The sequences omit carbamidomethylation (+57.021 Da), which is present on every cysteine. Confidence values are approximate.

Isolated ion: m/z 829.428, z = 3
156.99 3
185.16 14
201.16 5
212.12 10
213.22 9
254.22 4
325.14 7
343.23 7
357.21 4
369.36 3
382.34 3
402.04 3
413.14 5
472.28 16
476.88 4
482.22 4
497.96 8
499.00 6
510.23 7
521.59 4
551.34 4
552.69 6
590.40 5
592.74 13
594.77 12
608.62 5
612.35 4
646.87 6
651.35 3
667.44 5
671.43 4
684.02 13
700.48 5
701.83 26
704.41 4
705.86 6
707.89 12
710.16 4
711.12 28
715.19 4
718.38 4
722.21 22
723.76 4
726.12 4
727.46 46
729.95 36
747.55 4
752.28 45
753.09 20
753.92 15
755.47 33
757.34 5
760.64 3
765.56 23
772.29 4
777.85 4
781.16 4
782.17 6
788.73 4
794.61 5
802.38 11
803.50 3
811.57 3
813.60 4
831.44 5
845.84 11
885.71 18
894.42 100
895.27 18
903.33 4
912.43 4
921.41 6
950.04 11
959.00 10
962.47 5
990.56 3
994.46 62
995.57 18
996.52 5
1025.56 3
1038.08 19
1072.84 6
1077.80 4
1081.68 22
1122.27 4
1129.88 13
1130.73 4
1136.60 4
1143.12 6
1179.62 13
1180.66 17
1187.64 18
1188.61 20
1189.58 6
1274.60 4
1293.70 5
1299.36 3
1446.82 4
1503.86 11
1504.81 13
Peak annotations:
- 201.16: a2
- 343.23: y3-H2O
- 413.14: b4
- 472.28: a5
- 482.22: b5-H2O
- 612.35: y5
- 646.87: y12^2+
- 711.12: y6
- 752.28: y14^2+
- 802.38: y15^2+
- 845.84: y16^2+
- 894.42: y17^2+
- 959.00: y18^2+
- 994.46: y9
- 995.57: y9 M+1
- 1129.88: y22^2+
- 1179.62: y11
- 1503.86: y14
- 1504.81: y14 M+1
Suggested sequence: LDPSSAEPSVPNIGKPSVVNHEGR
Posterior probability: 99%
Molecular formula: C106H172N32O37 | Theoretical neutral mass: 2485.2561 Da | Cleavages seen: 12 of 23 | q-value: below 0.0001 | Precursor neutral mass: 2485.262 Da

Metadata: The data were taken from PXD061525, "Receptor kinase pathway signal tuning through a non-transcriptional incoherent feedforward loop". The specimen is from Arabidopsis thaliana. The study asks how CLE45 peptide signalling through the receptor kinase BAM3 regulates its downstream effector MAKR5 in Arabidopsis vascular development. MAKR5-GFP was immunoprecipitated from wild-type or bam3-2 backgrounds after mock or CLE45 treatment in three experiments (roots, seedlings, VISUAL-assay cotyledons). Interactors and MAKR5 phosphorylation were analysed by LC-MS/MS. Experimental condition: treatment: CLE45 peptide; material: roots; dose: 20 nM; time: 3 h treatment; extract: anti-GFP immunoprecipitate, gel lane 15-250 kDa. Digestion of the proteins employed trypsin. Acquisition was done on Orbitrap Fusion. Low-resolution MS/MS; allow 0.5 m/z on fragment masses.